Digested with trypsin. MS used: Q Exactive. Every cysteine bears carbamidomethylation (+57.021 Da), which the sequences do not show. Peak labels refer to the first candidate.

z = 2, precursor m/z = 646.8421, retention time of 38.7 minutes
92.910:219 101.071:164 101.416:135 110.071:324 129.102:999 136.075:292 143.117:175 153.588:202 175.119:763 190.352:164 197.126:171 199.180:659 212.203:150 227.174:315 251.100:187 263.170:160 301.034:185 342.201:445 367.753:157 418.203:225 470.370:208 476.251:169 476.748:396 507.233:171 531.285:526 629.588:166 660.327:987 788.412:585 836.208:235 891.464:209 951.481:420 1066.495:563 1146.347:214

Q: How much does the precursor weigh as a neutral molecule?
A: Applying (m/z − 1.00728) × 2 yields 1291.670 Da.

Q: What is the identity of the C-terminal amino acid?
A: Arginine, written R.

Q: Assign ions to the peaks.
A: y1 +R 175.119, y3 +QD 418.203, y4 +I 531.285, y5 +E 660.327, y6 +K 788.412, y7 +Y 951.481, y7^2 476.251, y8 +D 1066.495, b2 +IL 227.174, b3 +D 342.201, a2 199.180, immonium Q 101.071, immonium Y 136.075

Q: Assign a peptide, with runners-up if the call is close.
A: ILDYKEIQDR
Confidence in the match: 99%